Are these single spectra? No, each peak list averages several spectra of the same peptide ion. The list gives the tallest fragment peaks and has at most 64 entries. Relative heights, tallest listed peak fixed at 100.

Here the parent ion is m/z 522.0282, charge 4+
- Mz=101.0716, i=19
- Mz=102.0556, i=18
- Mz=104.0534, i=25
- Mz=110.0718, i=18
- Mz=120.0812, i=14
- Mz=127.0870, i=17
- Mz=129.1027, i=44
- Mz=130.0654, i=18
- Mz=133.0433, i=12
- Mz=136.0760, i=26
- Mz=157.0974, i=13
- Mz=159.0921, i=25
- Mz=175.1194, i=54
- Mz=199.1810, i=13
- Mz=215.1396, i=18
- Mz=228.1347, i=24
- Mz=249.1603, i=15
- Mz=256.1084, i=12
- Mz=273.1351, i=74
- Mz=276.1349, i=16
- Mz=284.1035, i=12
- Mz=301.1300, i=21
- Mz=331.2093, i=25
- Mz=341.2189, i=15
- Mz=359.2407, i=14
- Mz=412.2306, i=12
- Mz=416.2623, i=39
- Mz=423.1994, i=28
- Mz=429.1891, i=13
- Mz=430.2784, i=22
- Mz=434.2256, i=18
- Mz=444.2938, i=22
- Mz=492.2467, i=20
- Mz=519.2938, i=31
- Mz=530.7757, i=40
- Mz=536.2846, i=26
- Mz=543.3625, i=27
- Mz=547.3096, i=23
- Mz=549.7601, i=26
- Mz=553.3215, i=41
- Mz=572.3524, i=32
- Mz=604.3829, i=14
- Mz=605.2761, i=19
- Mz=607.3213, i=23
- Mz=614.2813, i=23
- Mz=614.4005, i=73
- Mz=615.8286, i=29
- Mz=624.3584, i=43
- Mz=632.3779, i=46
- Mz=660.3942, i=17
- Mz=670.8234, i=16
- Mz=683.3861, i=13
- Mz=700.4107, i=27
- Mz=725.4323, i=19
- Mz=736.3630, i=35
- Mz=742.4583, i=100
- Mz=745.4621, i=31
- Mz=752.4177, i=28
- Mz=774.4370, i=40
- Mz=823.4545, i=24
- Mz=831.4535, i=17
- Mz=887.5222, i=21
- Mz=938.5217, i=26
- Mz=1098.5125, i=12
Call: KYNLLILEDC[Carbamidomethyl]AQAHGAIR
Conf.: 0.99
Mods: carbamidomethylation on C10; Elemental formula: C91H149N27O27S
Fragment annotation: y1 +R (175.1194), y3 +AI (359.2407), y4 +G (416.2623), y5 +H (553.3215), y6 +A (624.3584), y7 +Q (752.4177), y8 +A (823.4545), y8²⁺ (412.2306), y9²⁺ +C[Carbamidomethyl] (492.2467), y10 +D (1098.5125), y10²⁺ (549.7601), y11²⁺ +E (614.2813), y12²⁺ +L (670.8234), b4 (519.2938), b5 +L (632.3779), b6 +I (745.4621), y11-H2O²⁺ (605.2761), a5 (604.3829), internal NLL (341.2189), Imm-Q (101.0716), Imm-E (102.0556), Imm-H (110.0718), Imm-C(cam) (133.0433), Imm-Y (136.0760)

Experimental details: Sample species: Escherichia coli. Spectra were acquired by HCD fragmentation.